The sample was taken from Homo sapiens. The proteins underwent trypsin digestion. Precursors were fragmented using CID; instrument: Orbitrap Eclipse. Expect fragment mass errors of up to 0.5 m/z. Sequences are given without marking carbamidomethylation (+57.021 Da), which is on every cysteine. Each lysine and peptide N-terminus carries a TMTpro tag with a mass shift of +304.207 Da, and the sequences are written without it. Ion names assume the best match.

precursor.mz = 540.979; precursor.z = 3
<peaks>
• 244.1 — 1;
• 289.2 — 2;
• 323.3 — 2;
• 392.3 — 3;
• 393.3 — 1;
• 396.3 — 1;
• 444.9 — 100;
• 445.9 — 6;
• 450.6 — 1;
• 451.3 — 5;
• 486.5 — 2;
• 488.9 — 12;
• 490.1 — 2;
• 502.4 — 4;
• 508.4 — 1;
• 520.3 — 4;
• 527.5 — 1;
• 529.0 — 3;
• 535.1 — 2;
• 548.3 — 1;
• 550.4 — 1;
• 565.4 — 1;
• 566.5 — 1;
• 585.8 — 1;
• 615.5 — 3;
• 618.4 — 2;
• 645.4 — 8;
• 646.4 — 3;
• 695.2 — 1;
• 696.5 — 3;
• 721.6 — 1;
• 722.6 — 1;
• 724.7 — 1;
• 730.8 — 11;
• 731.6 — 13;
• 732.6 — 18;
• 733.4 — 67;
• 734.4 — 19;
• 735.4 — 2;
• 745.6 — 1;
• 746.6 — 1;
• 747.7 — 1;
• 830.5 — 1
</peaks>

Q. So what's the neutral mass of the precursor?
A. 1619.915 Da, obtained as 3 × (m/z − 1.00728).

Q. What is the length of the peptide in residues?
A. Residue count: 9.

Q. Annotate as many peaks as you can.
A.
y1 +K 451.3
y3 +PP 645.4
y3 2+ 323.3
y5 2+ +SR 444.9
y6 2+ +D 502.4
y8 2+ +PE 615.5
b1 +S 392.3
b3 +PE 618.4
b4 +D 733.4
b6 2+ +SR 488.9
prec-H2O 3+ 535.1
y3 iso1 646.4
b4 iso1 734.4

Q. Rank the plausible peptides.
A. {"SPEDSRPPK": "almost certain"}

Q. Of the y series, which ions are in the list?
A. y1, y3, y5, y6 and y8.

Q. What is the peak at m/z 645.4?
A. m/z 645.4 represents y3, namely the last 3 residues (PPK), charge 1+.

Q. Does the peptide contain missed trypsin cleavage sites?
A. Zero.